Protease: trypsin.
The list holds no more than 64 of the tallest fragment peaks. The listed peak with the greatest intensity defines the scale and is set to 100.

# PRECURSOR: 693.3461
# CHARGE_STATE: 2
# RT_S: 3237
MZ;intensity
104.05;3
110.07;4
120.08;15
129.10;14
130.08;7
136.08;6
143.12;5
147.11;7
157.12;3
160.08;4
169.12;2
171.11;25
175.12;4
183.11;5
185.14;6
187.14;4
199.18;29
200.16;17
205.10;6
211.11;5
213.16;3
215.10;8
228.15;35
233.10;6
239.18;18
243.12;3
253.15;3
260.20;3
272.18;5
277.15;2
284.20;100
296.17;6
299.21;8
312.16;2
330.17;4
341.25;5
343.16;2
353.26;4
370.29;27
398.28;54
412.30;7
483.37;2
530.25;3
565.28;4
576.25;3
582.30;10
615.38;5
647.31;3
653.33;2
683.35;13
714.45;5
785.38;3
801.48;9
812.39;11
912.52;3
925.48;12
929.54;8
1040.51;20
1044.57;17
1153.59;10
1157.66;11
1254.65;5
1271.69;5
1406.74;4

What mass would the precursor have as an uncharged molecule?
1384.678 Da, calculated as (m/z − 1.00728) × 2.

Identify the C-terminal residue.
Arginine, symbol R.

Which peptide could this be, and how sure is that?
- MTLDLETPYFR (confidence 0.99)

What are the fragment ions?
y1 175.12 | y4 582.30 | y5 683.35 | y6 812.39 | y7 925.48 | y8 1040.51 | y9 1153.59 | y10 1254.65 | b2 233.10 | y4-NH3 565.28 | a2 205.10 | immonium M 104.05 | immonium F 120.08 | immonium Y 136.08

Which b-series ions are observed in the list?
b2.

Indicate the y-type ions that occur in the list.
y1, y4, y5, y6, y7, y8, y9 and y10.

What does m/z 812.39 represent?
The ion at m/z 812.39 is y6, corresponding to the last 6 residues (ETPYFR), charge 1+.

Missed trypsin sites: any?
Zero.